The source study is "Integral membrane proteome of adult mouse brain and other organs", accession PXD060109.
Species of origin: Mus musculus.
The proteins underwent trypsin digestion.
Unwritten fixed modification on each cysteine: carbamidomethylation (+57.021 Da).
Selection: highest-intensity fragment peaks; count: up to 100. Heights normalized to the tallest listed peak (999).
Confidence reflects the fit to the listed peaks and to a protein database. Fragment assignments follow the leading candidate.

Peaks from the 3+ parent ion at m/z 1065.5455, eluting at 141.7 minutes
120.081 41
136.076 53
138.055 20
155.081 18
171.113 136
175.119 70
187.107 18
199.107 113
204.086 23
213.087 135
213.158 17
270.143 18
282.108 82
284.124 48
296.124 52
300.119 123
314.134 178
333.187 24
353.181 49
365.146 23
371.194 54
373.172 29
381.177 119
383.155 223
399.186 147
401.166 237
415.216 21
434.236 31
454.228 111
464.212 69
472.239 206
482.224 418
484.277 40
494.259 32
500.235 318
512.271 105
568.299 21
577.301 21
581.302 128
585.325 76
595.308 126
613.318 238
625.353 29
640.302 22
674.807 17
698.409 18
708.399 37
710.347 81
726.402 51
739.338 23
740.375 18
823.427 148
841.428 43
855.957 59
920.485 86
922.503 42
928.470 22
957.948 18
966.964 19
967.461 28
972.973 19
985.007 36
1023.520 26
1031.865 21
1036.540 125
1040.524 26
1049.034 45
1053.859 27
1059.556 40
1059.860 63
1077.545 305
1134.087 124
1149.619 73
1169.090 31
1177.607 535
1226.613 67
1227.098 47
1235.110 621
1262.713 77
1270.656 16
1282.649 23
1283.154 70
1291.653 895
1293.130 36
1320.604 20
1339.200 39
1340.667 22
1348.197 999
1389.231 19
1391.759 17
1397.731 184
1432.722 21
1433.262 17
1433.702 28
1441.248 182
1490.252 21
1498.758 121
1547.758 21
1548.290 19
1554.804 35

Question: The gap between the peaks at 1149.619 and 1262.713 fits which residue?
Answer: Peak-to-peak difference 113.094; matches leucine or isoleucine (L/I), residue mass 113.084.

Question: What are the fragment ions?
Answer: 175.12 (y1), 333.19 (y3), 434.24 (y4), 581.30 (y5), 710.35 (y6), 823.43 (y7), 922.50 (y8), 1036.54 (y9), 1149.62 (y10), 1262.71 (y11), 1391.76 (y12), 1554.80 (y13), 855.96 (y14^2), 920.49 (y15^2), 985.01 (y16^2), 1049.03 (y17^2), 1077.55 (y18^2), 1134.09 (y19^2), 1177.61 (y20^2), 1235.11 (y21^2), 1291.65 (y22^2), 1348.20 (y23^2), 1397.73 (y24^2), 1441.25 (y25^2), 1498.76 (y26^2), 1031.87 (y27^3), 199.11 (b2), 314.13 (b3), 401.17 (b4), 500.24 (b5), 613.32 (b6), 726.40 (b7), 841.43 (b8), 928.47 (b9), 1226.61 (b12), 966.96 (b17^2), 1040.52 (y17-NH3^2), 1169.09 (y20-NH3^2), 1282.65 (y22-H2O^2), 1283.15 (y22-NH3^2), 1339.20 (y23-H2O^2), 1389.23 (y24-NH3^2), 1432.72 (y25-NH3^2), 1490.25 (y26-NH3^2), 296.12 (b3-H2O), 383.16 (b4-H2O), 482.22 (b5-H2O), 595.31 (b6-H2O), 708.40 (b7-H2O), 957.95 (b17-H2O^2), 171.11 (a2), 373.17 (a4), 472.24 (a5), 585.33 (a6), 698.41 (a7), 1059.56 (p-H2O^3), 1059.86 (p-NH3^3), 187.11 (internal SV), 213.09 (internal PD), 213.16 (internal VI), 282.11 (internal PDS-H2O), 300.12 (internal PDS), 399.19 (internal PDSV), 415.22 (internal DSVI), 512.27 (internal PDSVI), 625.35 (internal PDSVII), 120.08 (immonium F), 136.08 (immonium Y), 967.46 (b17^2 M+1)

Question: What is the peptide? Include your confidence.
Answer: TPDSVIIDSLGQEERYELLNVLEFTSAR [99%]